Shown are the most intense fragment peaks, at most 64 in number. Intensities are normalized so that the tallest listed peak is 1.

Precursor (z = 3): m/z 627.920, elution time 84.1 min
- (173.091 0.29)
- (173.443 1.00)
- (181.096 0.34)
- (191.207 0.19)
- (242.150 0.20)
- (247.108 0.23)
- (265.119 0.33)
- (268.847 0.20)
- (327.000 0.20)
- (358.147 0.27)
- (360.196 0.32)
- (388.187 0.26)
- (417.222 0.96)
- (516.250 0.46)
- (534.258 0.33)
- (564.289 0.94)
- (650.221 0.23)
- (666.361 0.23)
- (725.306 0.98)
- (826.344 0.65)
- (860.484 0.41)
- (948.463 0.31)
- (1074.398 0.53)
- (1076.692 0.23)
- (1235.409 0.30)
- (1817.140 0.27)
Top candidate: EYLGAIC[Carboxymethyl]SC[Carboxymethyl]TC[Carboxymethyl]FGGQR (prob. 0.99)
Chemical formula: C77H116N20O29S3
Matched intensity: 59%
Cleavages seen: 8 of 15
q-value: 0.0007
Stretches of unproven order: E1-A5, S8-C9, G14-R16
Peak labels:
242.15  LGA internal
265.12  a2
360.20  y3
388.19  b3-H2O
417.22  y4
516.25  b5-H2O
534.26  b5
564.29  y5
725.31  y6
826.34  y7
1074.40  y9
1235.41  y10

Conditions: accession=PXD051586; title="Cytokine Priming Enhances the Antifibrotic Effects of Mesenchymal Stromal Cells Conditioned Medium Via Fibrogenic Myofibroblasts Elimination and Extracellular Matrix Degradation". Species of origin: Homo sapiens. Experimental condition: strain: adipose-derived mesenchymal stromal cells; material: conditioned medium; treatment: none (resting); extract: proteins retained on 3 kDa filter. Proteolytic enzyme: trypsin. Spectra from Orbitrap Fusion.